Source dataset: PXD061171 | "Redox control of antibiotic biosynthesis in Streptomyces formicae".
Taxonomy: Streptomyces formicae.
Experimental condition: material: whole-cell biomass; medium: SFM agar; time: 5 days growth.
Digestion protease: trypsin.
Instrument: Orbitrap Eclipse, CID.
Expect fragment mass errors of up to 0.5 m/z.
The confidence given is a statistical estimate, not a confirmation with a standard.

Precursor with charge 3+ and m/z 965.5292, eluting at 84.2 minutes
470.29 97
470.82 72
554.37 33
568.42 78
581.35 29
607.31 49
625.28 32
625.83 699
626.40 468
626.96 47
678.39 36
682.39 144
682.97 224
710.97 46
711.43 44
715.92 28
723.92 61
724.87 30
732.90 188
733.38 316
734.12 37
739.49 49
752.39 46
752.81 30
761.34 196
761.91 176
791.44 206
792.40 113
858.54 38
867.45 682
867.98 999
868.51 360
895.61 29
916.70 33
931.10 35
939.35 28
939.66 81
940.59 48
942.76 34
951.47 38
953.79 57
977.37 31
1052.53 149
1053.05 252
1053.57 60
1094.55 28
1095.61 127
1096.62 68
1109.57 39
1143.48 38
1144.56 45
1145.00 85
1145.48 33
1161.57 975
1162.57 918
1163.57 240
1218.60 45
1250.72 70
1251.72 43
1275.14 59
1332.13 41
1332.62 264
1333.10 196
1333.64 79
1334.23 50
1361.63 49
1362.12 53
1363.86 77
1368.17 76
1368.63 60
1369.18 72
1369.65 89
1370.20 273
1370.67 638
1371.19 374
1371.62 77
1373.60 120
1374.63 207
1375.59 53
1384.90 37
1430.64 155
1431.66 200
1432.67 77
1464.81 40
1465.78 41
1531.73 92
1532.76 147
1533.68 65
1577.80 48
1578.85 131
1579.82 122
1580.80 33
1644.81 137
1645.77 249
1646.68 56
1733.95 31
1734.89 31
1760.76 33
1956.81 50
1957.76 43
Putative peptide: [+304.2071]-TTK[+304.2071]PVDITGPDPSADLAFLDGR - very strong
Calculated monoisotopic mass: 2893.5682 Da; Error: -0.9 ppm; Bonds covered: 12 of 21; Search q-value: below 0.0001; Protein: Peptidase S8/S53 domain-containing protein (KY5_3092, A0A291Q8I4); Protein's organism: Streptomyces formicae; Neutral mass: 2893.566 Da; Residues the ladder does not order: T1-K3, P4-V5, P10-D11, P12-S13, A14-D15, F18-D20, G21-R22
Peak identities: b3^2 = 470.29; b5^2 = 568.42; y11^2 = 581.35; y5 = 607.31; b6^2 = 625.83; y6 = 678.39; b7^2 = 682.39; y14^2 = 715.92; b8^2 = 733.38; b9^2 = 761.34; y7 = 791.44; y7 M+1 = 792.40; b11^2 = 867.98; b3 = 939.66; b3 M+1 = 940.59; y9 = 977.37; b15^2 = 1053.05; b17^2 = 1145.00; y11 = 1161.57; b6 = 1250.72; b6 M+1 = 1251.72; b20^2 = 1332.62; b7 = 1363.86; y13 = 1373.60; y14 = 1430.64; b8 = 1464.81; b8 M+1 = 1465.78; y15 = 1531.73; y16 = 1644.81; b11 = 1733.95; b11 M+1 = 1734.89